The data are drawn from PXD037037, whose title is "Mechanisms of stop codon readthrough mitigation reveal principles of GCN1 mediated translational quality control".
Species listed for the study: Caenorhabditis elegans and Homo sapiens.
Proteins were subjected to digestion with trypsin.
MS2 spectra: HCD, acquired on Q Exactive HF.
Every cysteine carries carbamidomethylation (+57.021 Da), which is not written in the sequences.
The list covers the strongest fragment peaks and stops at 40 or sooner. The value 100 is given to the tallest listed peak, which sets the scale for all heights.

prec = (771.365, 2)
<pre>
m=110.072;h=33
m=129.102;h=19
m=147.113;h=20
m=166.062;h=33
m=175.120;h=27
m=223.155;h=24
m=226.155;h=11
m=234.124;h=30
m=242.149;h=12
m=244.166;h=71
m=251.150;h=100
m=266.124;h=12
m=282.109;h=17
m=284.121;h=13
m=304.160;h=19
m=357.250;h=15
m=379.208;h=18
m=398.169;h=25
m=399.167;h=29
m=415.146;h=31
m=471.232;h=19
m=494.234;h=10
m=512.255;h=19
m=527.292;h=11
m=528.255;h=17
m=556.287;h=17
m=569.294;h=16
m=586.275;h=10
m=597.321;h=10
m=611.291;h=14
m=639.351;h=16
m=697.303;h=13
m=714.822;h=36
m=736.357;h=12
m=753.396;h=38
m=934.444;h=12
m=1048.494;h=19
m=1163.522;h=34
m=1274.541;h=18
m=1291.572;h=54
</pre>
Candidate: LHQDNGETITEER
Confidence: confident, 99%
Modified residues: none | Formula: C62H100N20O26 | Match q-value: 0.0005
Fragment matches: 251.150 is b2, 1291.572 is y11, 714.822 is y12++, 1163.522 is y10, 110.072 is imm(H), 175.120 is y1, 223.155 is a2, 304.160 is y2, 1048.494 is y9, 379.208 is b3, 1274.541 is y11-NH3, 934.444 is y8, 266.124 is internal-HQ, 494.234 is b4